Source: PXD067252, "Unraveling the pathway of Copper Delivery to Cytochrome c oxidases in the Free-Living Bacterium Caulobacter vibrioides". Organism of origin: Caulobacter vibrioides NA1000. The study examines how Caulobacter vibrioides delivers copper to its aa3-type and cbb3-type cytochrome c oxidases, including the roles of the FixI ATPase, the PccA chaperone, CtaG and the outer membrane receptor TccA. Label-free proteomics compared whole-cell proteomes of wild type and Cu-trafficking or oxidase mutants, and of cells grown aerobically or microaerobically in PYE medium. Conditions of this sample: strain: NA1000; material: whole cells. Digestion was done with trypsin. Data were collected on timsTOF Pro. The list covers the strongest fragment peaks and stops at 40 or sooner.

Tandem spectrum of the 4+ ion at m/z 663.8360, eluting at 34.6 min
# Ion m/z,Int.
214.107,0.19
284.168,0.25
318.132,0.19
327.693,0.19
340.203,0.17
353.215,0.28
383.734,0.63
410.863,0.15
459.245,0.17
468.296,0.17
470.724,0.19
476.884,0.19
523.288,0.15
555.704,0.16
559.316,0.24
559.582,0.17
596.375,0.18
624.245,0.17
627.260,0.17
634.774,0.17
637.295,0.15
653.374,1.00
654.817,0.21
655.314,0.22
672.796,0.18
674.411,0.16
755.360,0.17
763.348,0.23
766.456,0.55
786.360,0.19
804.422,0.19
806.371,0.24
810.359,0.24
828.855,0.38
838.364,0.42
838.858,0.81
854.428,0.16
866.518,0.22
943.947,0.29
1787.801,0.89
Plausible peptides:
* GDLHIDM[Oxidation]HHTVEDTGIVLGQAIHK [0.60]
What each peak is:
284.17: y2
468.30: y4
653.37: y6
766.46: y7
383.73: y7++
1787.80: b16
943.95: b17++
828.86: b15-H2O++